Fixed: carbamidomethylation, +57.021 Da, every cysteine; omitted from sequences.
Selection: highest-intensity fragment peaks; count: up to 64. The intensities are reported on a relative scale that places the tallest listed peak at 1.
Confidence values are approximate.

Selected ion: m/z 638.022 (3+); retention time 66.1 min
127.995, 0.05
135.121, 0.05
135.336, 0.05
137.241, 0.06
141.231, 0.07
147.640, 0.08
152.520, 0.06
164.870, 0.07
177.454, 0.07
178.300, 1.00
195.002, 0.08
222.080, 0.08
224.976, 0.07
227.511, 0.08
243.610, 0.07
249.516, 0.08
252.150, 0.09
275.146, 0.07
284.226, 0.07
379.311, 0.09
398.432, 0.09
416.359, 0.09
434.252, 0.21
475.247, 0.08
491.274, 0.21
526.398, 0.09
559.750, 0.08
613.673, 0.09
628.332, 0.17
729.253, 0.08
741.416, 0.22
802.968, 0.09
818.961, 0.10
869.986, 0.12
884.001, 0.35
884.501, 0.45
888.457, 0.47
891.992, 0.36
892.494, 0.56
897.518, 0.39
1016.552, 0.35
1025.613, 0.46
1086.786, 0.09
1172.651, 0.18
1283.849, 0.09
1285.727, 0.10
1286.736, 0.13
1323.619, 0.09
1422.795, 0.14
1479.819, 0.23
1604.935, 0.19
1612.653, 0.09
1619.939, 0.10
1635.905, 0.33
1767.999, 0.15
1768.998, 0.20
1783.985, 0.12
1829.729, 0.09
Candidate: EYTINIHKRIHGVGFK (prob. 0.99)
Mods: none | Monoisotopic mass: 1911.0479 Da | Share of listed intensity explained: 61% | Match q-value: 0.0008 | Protein's organism: Homo sapiens | Measured neutral mass: 1911.044 Da
Interpreted peaks: 434.252 z4; 491.274 z5; 628.332 z6; 741.416 z7; 884.001 z15++; 884.501 z15++ M+1; 888.457 c7; 891.992 c15++; 892.494 c15++ M+1; 897.518 z8; 1016.552 c8; 1025.613 z9; 1172.651 c9; 1285.727 c10; 1286.736 c10 M+1; 1422.795 c11; 1479.819 c12; 1604.935 z14+H; 1619.939 y14; 1635.905 c14; 1767.999 z15+H; 1768.998 z15+H M+1

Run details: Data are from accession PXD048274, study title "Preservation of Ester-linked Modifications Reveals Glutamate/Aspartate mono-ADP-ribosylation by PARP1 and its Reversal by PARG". Species sampled: Homo sapiens. HPF1KO U2OS cells, 2 mM H2O2 10 min; whole cell or nuclear soluble lysate; acidic Arg-C Ultra digestion (pH 5, 3 h); anti-mono-ADPr peptide IP; Orbitrap Fusion Lumos with FAIMS, adenine-ion-triggered HCD or ETD fragmentation. Experimental condition: strain: U2OS; material: cells; genotype: HPF1 knockout; treatment: hydrogen peroxide; dose: 2 mM; time: 10 min; extract: nuclear soluble fraction, mono-ADP-ribose peptide enrichment. Digest: trypsin. Setup: Orbitrap Fusion Lumos, ETD.